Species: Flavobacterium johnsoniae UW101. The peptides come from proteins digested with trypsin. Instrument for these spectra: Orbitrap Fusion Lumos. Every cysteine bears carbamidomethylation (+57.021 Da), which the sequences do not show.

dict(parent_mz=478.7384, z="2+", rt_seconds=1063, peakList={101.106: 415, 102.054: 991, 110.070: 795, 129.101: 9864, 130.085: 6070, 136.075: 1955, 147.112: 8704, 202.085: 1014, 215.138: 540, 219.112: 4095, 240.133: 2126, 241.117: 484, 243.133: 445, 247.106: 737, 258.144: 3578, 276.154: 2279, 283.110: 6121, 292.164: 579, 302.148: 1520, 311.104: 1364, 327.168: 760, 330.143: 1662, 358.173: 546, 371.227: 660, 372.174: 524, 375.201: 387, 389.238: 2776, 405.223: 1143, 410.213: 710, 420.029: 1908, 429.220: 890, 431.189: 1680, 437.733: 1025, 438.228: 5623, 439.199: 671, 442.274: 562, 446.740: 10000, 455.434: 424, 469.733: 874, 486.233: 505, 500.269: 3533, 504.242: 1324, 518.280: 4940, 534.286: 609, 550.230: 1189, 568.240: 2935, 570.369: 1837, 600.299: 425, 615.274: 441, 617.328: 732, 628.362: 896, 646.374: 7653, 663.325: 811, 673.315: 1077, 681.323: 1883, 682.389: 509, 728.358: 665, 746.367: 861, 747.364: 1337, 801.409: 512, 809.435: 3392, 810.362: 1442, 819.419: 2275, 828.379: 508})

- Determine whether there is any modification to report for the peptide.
  Yes, as follows: oxidation on M1.

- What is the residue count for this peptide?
  Length: 7 residues.

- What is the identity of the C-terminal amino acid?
  K, that is, lysine.

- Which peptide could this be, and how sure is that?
  M[+15.9949]YKELEK
Assignment confidence: secure

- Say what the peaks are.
  101.106 -> K immonium, 102.054 -> E immonium, 129.101 -> y1-H2O, 130.085 -> y1-NH3, 136.075 -> Y immonium, 147.112 -> y1, 215.138 -> internal EL-CO, 243.133 -> internal EL, 247.106 -> b2-CH4SO, 258.144 -> y2-H2O, 276.154 -> y2, 283.110 -> a2, 292.164 -> internal YK, 311.104 -> b2, 371.227 -> y3-H2O, 372.174 -> internal ELE, 375.201 -> b3-CH4SO, 389.238 -> y3, 405.223 -> y6^2+, 439.199 -> b3, 446.740 -> precursor-CH4SO^2+, 469.733 -> precursor-H2O^2+, 500.269 -> y4-H2O, 504.242 -> b4-CH4SO, 518.280 -> y4, 534.286 -> internal YKEL, 550.230 -> b4-H2O, 568.240 -> b4, 617.328 -> b5-CH4SO, 628.362 -> y5-H2O, 646.374 -> y5, 681.323 -> b5, 746.367 -> b6-CH4SO, 809.435 -> y6, 810.362 -> b6

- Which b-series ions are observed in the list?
  b2, b3, b4, b5 and b6.

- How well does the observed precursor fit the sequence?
  The m/z should be 478.7415 in theory, so the error is -6.5 ppm.

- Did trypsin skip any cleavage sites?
  1; cleavage was missed after K3.